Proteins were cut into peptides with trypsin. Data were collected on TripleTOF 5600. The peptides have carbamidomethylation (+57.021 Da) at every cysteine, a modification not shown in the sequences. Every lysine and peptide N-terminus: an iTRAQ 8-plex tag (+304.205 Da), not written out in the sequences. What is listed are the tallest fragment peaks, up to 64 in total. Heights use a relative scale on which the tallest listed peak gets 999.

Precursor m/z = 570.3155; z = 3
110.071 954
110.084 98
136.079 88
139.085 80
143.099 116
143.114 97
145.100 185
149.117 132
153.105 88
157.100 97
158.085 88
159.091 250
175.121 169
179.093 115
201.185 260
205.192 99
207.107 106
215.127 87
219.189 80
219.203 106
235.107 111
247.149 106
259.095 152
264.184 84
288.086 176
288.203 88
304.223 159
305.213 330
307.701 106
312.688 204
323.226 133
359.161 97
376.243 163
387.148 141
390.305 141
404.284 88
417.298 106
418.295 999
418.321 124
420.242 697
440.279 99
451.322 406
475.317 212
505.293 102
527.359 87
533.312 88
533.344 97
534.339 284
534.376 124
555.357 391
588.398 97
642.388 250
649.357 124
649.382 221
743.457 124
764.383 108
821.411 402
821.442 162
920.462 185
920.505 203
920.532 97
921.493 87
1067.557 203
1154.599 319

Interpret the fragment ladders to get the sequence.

Neutral mass 1707.925 Da (precursor m/z 570.3155, 3+).

y series | from C-terminus | start H2O + H+ (19.018):
y1 175.121: +156.103 = R
y2 288.203: +113.082 = L/I
y4 534.339: +246.136 = a gap that may be F + V (this step gives no order)
y5 649.357: +115.018 = D
y6 764.383: +115.026 = D
y7 821.411: +57.028 = G
y9 1067.557: +246.146 = a gap that may be F + V (this step gives no order)
y10 1154.599: +87.042 = S
From the final y ion to the whole peptide (MH+): 554.33 = a gap that may be H + L/I, after taking off the terminal +304.21 (this step gives no order)

b ladder as read from the N-terminus, with a proton (1.007) as the base:
b1 418.295: +417.288 = L/I with the terminal +304.21
b2 555.357: +137.062 = H
b3 642.388: +87.031 = S

So far the sequence reads LHS[246.146 Da]GDD[246.136 Da]LR, with masses in place of the unread parts. Mass does not tell L from I, so L stands for either.

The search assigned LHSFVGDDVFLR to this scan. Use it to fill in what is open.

Gap 246.146 -> FV (246.137)
Gap 246.136 -> VF (246.137)
The peptide's calculated mass is 1707.925 Da.

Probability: 99%
Annotation: 175.121 -> y1, 288.203 -> y2, 534.339 -> y4, 649.357 -> y5, 764.383 -> y6, 821.411 -> y7, 1067.557 -> y9, 1154.599 -> y10, 418.295 -> b1, 555.357 -> b2, 642.388 -> b3, 312.688 -> b3-18^2, 390.305 -> a1, 527.359 -> a2, 387.148 -> int VGDD, 110.071 -> imm(H), 305.213 -> cleaved tag